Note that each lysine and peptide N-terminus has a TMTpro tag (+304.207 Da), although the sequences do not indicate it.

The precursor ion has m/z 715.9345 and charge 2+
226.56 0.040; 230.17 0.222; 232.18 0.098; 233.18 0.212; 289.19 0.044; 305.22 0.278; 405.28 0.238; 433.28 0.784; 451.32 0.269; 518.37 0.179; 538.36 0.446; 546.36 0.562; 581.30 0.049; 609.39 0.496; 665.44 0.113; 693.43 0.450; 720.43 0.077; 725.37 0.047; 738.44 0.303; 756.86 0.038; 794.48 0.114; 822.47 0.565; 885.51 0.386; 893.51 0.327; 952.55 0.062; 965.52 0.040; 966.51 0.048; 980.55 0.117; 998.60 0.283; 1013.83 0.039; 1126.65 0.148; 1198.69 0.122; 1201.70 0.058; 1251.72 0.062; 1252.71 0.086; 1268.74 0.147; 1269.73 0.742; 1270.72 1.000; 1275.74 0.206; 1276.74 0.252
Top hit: QLFEASK (0.99)
Modified residues: only the fixed ones; Molecular formula: C53[13C]14H109N11[15N]4O18; Calculated monoisotopic mass: 1429.8426 Da; Mass error: +8.3 ppm; Bond coverage: 6 of 6; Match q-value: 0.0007; Source protein: Spectrin beta chain (Sptbn4, Q8VIE5); Position in protein: 1401-1407; Precursor neutral mass: 1429.854 Da
Peak annotations: {"305.22": "tag ion", "405.28": "a1+", "433.28": "b1+", "451.32": "y1+", "518.37": "a2+", "538.36": "y2+", "546.36": "b2+", "609.39": "y3+", "665.44": "a3+", "693.43": "b3+", "720.43": "y4-H2O+", "738.44": "y4+", "794.48": "a4+", "822.47": "b4+", "885.51": "y5+", "893.51": "b5+", "952.55": "a6+", "980.55": "b6+", "998.60": "y6+"}

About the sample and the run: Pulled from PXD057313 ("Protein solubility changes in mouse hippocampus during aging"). This one is from Mus musculus. Experimental condition: run type: fraction series; material: hippocampus; fraction: 8. Cleavage enzyme: trypsin. Data were collected with HCD fragmentation on Orbitrap Exploris 480.